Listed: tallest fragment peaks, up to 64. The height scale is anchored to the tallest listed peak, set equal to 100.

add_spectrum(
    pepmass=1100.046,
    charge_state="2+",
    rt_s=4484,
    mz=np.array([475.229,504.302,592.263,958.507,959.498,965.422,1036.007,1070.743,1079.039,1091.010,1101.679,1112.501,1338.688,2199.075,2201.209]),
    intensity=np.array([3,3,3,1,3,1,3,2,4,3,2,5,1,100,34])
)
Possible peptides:
* MDKNTTGLLLFTNDTDMIR, 60%
Measured neutral mass: 2198.077 Da
Peak identities: y8 = 965.422, y9 = 1112.501, y11 = 1338.688, precursor = 2199.075

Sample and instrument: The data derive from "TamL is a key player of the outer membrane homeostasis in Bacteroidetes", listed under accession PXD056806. This sample is of Flavobacterium johnsoniae origin. Sample conditions: medium: CYE medium. enzyme=trypsin. The data come from timsTOF Pro.